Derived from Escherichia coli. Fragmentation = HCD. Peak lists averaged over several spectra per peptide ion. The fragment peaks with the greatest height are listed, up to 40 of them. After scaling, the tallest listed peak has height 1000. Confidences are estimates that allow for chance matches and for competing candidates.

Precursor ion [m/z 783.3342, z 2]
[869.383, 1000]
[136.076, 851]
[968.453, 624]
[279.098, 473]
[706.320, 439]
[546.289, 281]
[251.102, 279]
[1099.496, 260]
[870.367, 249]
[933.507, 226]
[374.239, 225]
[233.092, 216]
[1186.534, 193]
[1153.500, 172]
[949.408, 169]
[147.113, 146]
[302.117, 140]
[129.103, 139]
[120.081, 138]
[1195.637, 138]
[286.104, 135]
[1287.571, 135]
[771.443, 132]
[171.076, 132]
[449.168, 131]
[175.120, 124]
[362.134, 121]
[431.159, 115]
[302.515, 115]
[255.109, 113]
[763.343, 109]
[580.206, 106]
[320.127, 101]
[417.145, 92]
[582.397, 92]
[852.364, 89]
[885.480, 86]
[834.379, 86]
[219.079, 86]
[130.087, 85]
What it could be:
  YDTSMVYC(+57.02)GDNLK [very strong]
Modified residues: carbamidomethylation on C8; Elemental formula: C66H100N16O24S2; Calculated monoisotopic mass: 1564.6538 Da; Intensity explained: 69%; Bonds covered: 9 of 12; Order not shown by the fragments: Y1-D2, G9-D10, N11-L12
Matched peaks: 129.103 y1-H2O+, 130.087 y1-NH3+, 136.076 imm Y, 147.113 y1+, 219.079 internal SM, 251.102 a2+, 279.098 b2+, 302.117 internal TSM-H2O, 320.127 internal TSM, 362.134 b3-H2O+, 374.239 y3+, 449.168 b4-H2O+, 546.289 y5+, 580.206 b5-H2O+, 706.320 y6+, 852.364 y7-NH3+, 869.383 y7+, 968.453 y8+, 1099.496 y9+, 1186.534 y10+, 1287.571 y11+